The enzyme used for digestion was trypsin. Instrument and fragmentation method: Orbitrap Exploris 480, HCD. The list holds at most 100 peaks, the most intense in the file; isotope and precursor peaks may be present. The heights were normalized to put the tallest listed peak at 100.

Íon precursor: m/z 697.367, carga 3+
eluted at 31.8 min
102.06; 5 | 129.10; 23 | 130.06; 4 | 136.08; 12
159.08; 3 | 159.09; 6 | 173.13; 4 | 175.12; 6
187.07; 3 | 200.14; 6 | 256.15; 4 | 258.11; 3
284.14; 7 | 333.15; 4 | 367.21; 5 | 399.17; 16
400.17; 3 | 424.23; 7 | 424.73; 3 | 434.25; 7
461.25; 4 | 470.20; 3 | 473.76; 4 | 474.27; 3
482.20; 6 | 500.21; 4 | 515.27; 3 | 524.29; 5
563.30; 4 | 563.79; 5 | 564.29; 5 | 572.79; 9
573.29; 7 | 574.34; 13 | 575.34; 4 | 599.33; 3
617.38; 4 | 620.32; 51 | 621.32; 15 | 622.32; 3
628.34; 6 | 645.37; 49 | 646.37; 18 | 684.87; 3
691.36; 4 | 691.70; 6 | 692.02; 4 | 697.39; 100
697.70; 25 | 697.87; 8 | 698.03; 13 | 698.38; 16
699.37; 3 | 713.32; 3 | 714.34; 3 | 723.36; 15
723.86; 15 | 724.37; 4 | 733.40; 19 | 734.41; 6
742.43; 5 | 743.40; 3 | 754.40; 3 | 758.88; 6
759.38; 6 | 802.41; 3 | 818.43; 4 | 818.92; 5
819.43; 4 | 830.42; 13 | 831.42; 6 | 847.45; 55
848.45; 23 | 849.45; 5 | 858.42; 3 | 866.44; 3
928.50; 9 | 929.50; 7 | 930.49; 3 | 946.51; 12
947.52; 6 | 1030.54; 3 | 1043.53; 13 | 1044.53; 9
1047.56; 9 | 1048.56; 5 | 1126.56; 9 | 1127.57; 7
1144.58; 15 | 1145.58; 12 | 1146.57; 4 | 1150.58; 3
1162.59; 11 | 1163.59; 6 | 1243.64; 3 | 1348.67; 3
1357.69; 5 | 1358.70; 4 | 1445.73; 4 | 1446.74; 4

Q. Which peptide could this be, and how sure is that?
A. KGQFLAPWDTVNIGEKMR - 0.99

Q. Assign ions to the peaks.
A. imm(E) 102.06, int(GE-CO) 159.08, imm(W) 159.09, y1 175.12, int(GE) 187.07, int(PW-CO) 256.15, int(PW) 284.14, y6++ 367.21, int(PWD) 399.17, int(PWD) iso1 400.17, y7++ 424.23, y7++ iso1 424.73, y3 434.25, b4 461.25, y8++ 473.76, y8++ iso1 474.27, int(PWDT) 500.21, y9++ 524.29, y4 563.30, b10-H2O++ 563.79, b10-H2O++ iso1 564.29, b10++ 572.79, b10++ iso1 573.29, b5 574.34, b5 iso1 575.34, a6 617.38, y5 620.32, y5 iso1 621.32, y5 iso2 622.32, b6 645.37, b6 iso1 646.37, p-H2O+++ 691.36, p-NH3+++ 691.70, y12++ 723.36, y12++ iso1 723.86, y12++ iso2 724.37, y6 733.40, y6 iso1 734.41, b7 742.43, y13++ 758.88, y13++ iso1 759.38, y7-NH3 830.42, y7-NH3 iso1 831.42, y7 847.45, y7 iso1 848.45, y7 iso2 849.45, b8 928.50, b8 iso1 929.50, y8 946.51, y8 iso1 947.52, y9-NH3 1030.54, b9 1043.53, b9 iso1 1044.53, y9 1047.56, y9 iso1 1048.56, b10-H2O 1126.56, b10-H2O iso1 1127.57, b10 1144.58, b10 iso1 1145.58, y10 1162.59, y10 iso1 1163.59, b11 1243.64, y11 1348.67, b12 1357.69, b12 iso1 1358.70, y12 1445.73, y12 iso1 1446.74

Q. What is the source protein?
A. 3-deoxy-8-phosphooctulonate synthase (Amuc_0676, B2UPX8), residues 135 to 152.

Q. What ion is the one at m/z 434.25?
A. m/z 434.25 represents y3, namely the last 3 residues (KMR), charge 1+.

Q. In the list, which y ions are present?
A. y1, y3, y4, y5, y6, y7, y8, y9, y10, y11, y12 and y13.